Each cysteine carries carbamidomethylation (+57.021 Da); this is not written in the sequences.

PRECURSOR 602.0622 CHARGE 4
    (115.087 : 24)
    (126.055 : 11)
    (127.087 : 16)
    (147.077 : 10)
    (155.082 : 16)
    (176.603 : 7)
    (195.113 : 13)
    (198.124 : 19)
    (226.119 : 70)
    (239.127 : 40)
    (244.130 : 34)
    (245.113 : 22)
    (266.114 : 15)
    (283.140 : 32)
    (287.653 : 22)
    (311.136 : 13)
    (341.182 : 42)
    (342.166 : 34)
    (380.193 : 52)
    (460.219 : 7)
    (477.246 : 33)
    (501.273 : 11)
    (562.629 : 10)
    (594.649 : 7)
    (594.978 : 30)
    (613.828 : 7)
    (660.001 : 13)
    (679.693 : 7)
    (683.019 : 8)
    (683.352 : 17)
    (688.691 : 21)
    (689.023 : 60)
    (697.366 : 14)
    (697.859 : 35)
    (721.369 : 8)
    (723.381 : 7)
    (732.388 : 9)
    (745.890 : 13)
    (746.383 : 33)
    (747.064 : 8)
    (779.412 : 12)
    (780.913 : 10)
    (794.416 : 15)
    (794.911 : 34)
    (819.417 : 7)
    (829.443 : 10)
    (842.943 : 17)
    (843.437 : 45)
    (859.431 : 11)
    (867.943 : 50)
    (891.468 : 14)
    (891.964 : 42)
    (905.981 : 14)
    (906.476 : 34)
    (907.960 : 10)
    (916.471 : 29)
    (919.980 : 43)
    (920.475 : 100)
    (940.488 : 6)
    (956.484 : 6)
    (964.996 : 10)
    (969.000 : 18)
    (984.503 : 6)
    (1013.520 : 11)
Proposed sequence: PQGPPPPPQ[Deamidated]GGRPHRPPQGQPPQ
Conf.: 0.80
Other possibilities: PQGPPPPPQGGRPHRPPQ[Deamidated]GQPPQ (confidence 0.20)
Precursor neutral mass: 2404.220 Da
Explained peaks, assuming the first: 127.087 = int. GP-CO | 147.077 = y1 | 155.082 = int. GP | 195.113 = int. PP | 198.124 = a2 | 226.119 = b2 | 244.130 = y2 | 266.114 = b3-NH3 | 283.140 = b3 | 341.182 = y3 | 380.193 = b4 | 460.219 = b5-NH3 | 477.246 = b5 | 689.023 = b20^3+ | 721.369 = b21^3+ | 746.383 = y14-NH3^2+ | 779.412 = b15^2+ | 819.417 = y15^2+ | 859.431 = y16-NH3^2+ | 867.943 = y16^2+ | 907.960 = y17-NH3^2+ | 916.471 = y17^2+ | 940.488 = b18^2+ | 956.484 = y18-NH3^2+ | 964.996 = y18^2+ | 969.000 = b19^2+ | 1013.520 = y19^2+

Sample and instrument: Source species: Homo sapiens. Fragmented using HCD.